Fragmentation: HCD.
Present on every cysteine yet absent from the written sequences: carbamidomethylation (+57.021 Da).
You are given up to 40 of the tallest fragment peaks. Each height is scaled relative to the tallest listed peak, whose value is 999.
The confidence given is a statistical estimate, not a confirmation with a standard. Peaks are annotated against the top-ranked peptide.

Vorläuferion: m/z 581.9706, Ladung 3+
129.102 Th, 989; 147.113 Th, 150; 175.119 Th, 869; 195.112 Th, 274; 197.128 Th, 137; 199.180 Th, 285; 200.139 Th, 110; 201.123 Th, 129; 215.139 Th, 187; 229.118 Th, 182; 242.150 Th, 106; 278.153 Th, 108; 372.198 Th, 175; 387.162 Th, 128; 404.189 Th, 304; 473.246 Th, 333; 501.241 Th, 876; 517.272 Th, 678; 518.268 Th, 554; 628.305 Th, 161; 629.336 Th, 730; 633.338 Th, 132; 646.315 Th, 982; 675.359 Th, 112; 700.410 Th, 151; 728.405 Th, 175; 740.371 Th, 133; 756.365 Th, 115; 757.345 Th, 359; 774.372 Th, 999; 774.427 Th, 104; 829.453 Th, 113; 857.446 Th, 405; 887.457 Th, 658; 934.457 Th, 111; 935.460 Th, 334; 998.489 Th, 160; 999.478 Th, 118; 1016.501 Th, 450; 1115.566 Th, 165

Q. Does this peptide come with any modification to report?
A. None to report.

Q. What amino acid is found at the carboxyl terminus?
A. It is arginine (R).

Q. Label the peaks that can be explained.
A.
- y6, 774.37
- y5, 646.32
- b4, 501.24
- y1, 175.12
- b5, 629.34
- y4, 517.27
- y7, 887.46
- y8, 1016.50
- b7, 857.45
- y6-NH3, 757.35
- a4, 473.25
- y3, 404.19
- int VE, 229.12
- b3, 372.20
- b6, 728.41
- y9, 1115.57
- y5-H2O, 628.31
- y8-H2O, 998.49
- a6, 700.41
- int VE-CO, 201.12
- y3-NH3, 387.16
- y8-NH3, 999.48
- y6-H2O, 756.37
- a7, 829.45
- int LQ, 242.15

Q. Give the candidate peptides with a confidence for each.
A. RTNEKVELQELNDR, near certain

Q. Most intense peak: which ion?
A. m/z 774.372, ion y6, the last 6 residues (QELNDR), charge 1+.

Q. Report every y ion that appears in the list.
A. y1, y3, y4, y5, y6, y7, y8 and y9.

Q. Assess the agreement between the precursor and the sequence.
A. With a calculated m/z of 581.9710, the error comes to -0.7 ppm.

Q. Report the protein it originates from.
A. Vimentin (VIM, P08670), residues 100 to 113 (not unique: other genes encoding it, 1).